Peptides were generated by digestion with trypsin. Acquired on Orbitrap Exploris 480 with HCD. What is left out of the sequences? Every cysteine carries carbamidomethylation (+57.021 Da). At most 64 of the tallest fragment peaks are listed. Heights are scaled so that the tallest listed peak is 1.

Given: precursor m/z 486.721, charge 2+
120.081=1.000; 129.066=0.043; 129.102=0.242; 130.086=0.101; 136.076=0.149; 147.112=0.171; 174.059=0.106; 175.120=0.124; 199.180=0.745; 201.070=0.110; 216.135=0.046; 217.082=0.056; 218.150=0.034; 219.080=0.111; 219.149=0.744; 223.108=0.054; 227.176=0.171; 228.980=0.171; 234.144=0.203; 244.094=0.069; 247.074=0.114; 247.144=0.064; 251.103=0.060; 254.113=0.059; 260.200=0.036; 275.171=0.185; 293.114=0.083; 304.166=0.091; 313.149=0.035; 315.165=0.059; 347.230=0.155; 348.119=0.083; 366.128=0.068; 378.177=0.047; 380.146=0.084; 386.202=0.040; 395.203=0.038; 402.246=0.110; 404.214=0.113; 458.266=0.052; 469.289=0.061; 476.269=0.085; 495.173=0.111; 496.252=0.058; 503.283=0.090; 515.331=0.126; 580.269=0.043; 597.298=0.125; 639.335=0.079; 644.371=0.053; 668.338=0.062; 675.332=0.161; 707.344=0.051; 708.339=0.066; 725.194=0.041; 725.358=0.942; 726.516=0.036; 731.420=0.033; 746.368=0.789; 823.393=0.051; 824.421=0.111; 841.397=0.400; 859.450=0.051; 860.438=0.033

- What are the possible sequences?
  MDSYELSK
Confidence: confident

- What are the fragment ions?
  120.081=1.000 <unassigned>; 129.066=0.043 <unassigned>; 129.102=0.242 <y1-H2O>; 130.086=0.101 <y1-NH3>; 136.076=0.149 <imm Y>; 147.112=0.171 <y1>; 174.059=0.106 <unassigned>; 175.120=0.124 <unassigned>; 199.180=0.745 <unassigned>; 201.070=0.110 <unassigned>; 216.135=0.046 <y2-H2O>; 217.082=0.056 <unassigned>; 218.150=0.034 <unassigned>; 219.080=0.111 <a2>; 219.149=0.744 <unassigned>; 223.108=0.054 <unassigned>; 227.176=0.171 <unassigned>; 228.980=0.171 <unassigned>; 234.144=0.203 <y2>; 244.094=0.069 <unassigned>; 247.074=0.114 <b2>; 247.144=0.064 <unassigned>; 251.103=0.060 <unassigned>; 254.113=0.059 <unassigned>; 260.200=0.036 <unassigned>; 275.171=0.185 <unassigned>; 293.114=0.083 <unassigned>; 304.166=0.091 <unassigned>; 313.149=0.035 <unassigned>; 315.165=0.059 <unassigned>; 347.230=0.155 <y3>; 348.119=0.083 <unassigned>; 366.128=0.068 <unassigned>; 378.177=0.047 <unassigned>; 380.146=0.084 <unassigned>; 386.202=0.040 <unassigned>; 395.203=0.038 <unassigned>; 402.246=0.110 <unassigned>; 404.214=0.113 <unassigned>; 458.266=0.052 <y4-H2O>; 469.289=0.061 <unassigned>; 476.269=0.085 <y4>; 495.173=0.111 <unassigned>; 496.252=0.058 <unassigned>; 503.283=0.090 <unassigned>; 515.331=0.126 <unassigned>; 580.269=0.043 <unassigned>; 597.298=0.125 <unassigned>; 639.335=0.079 <y5>; 644.371=0.053 <unassigned>; 668.338=0.062 <unassigned>; 675.332=0.161 <unassigned>; 707.344=0.051 <unassigned>; 708.339=0.066 <unassigned>; 725.194=0.041 <unassigned>; 725.358=0.942 <unassigned>; 726.516=0.036 <unassigned>; 731.420=0.033 <unassigned>; 746.368=0.789 <unassigned>; 823.393=0.051 <unassigned>; 824.421=0.111 <unassigned>; 841.397=0.400 <y7>; 859.450=0.051 <unassigned>; 860.438=0.033 <unassigned>
Probable second peptide in the scan: FVGATTYGR (2+), giving 175.120 y1, 247.144 b2, 304.166 b3, 395.203 y3, 496.252 y4, 597.298 y5, 668.338 y6, 725.358 y7, 824.421 y8